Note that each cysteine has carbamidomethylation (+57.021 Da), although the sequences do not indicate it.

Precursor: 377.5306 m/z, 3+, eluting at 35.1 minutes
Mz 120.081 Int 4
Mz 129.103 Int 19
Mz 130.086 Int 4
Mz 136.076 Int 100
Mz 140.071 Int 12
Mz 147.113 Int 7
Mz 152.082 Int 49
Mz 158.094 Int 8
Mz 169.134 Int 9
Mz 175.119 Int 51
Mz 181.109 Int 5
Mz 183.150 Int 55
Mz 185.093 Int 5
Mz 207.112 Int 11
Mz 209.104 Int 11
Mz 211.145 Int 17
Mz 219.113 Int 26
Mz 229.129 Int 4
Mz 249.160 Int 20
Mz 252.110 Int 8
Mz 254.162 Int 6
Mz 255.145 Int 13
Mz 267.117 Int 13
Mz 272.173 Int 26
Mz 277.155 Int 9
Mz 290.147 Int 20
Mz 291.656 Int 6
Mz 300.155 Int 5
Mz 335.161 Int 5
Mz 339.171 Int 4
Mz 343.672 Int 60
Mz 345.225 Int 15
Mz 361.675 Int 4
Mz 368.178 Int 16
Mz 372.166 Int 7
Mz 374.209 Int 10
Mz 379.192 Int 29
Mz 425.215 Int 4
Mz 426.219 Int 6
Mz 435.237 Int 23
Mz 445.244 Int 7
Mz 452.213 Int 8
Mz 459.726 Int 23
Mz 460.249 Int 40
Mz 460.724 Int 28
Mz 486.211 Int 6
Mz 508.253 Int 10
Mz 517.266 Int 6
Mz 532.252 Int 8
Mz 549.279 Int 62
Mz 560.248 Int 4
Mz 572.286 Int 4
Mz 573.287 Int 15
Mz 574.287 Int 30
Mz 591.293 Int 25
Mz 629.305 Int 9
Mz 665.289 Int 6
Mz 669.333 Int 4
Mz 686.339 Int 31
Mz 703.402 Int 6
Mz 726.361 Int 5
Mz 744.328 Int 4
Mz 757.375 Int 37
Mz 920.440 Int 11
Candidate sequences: {"PIYAHNYPR": "very strong, 99%"}
Mods: none | Calculated monoisotopic mass: 1129.5669 Da | Precursor error: +2.7 ppm | Matched intensity: 62% | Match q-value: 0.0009 | Species: Bombyx mori | Order not shown by the fragments: none
Fragment ions: 175.119 -> y1+, 272.173 -> y2+, 435.237 -> y3+, 549.279 -> y4+, 686.339 -> y5+, 343.672 -> y5++, 757.375 -> y6+, 379.192 -> y6++, 920.440 -> y7+, 460.724 -> y7++, 517.266 -> y8++, 211.145 -> b2+, 374.209 -> b3+, 445.244 -> b4+, 291.656 -> b5++, 158.094 -> y1-NH3+, 254.162 -> y2-H2O+, 255.145 -> y2-NH3+, 532.252 -> y4-NH3+, 335.161 -> y5-NH3++, 452.213 -> y7-NH3++, 183.150 -> a2+, 181.109 -> internal AH-CO, 209.104 -> internal AH, 249.160 -> internal IY-CO, 252.110 -> internal HN, 277.155 -> internal IY, 372.166 -> internal YAH, 486.211 -> internal YAHN, 136.076 -> imm(Y)

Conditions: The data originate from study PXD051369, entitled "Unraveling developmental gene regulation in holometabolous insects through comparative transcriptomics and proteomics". This one is from Bombyx mori. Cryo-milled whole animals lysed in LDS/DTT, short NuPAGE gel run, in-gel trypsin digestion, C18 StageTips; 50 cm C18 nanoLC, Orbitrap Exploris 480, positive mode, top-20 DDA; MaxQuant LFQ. Sample conditions: material: whole animal; time: pupa, day 3 post-pupation; stage: pupa. For digestion, trypsin was used. Mass spectrometer: Orbitrap Exploris 480. Fragmentation method: HCD.